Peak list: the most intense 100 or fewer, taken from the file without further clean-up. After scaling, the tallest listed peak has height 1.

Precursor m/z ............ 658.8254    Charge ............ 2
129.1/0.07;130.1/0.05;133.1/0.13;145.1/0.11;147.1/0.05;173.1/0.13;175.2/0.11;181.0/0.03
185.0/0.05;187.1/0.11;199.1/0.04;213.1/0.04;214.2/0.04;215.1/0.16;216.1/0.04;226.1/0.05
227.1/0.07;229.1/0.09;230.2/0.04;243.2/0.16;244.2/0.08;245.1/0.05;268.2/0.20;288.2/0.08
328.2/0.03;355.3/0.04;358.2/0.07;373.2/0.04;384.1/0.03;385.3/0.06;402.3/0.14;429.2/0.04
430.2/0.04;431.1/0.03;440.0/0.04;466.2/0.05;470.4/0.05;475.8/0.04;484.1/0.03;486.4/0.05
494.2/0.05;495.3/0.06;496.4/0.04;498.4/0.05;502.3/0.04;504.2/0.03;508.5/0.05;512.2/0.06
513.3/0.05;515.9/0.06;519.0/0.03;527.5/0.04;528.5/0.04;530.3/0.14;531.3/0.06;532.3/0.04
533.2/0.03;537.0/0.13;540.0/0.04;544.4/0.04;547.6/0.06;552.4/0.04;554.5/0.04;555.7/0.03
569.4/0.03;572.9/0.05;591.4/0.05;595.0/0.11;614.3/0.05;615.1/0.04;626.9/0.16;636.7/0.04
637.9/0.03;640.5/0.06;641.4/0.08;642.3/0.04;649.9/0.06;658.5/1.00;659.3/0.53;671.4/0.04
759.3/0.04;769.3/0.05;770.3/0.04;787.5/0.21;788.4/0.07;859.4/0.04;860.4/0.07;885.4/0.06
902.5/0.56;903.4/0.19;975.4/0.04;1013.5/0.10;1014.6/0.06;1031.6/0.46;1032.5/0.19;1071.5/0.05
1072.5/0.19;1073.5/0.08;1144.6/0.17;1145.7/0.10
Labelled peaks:
y1 +R	175.2
y2 +L	288.2
y3 +N	402.3
y6 +EQQ	787.5
y7 +D	902.5
y8 +E	1031.6
y9 +L	1144.6
y9++	572.9
b2 +AT	173.1
y7-NH3	885.4
y8-H2O	1013.5
b3-H2O	268.2
b7-H2O	769.3
a2	145.1
a5	502.3
b5 or y4	530.3
b6-H2O or y5-NH3	641.4
prec-H2O++	649.9
y6 isotope	788.4
y7 isotope	903.4
y8 isotope	1032.5
y9 isotope	1145.7
Candidate: ATLEDEQQNLR
Confidence: 99%
Mods: none
Formula: C53H89N17O22
Precursor mass error: -0.4 ppm
Matched intensity: 36%
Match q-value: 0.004
Taxon: Ruminiclostridium cellulolyticum
Residues whose order the peaks leave open: A1-T2, E6-Q8

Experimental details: Protease used: trypsin. Instrument and fragmentation method: LTQ Orbitrap Elite, HCD. Expect fragment mass errors of up to 0.5 m/z.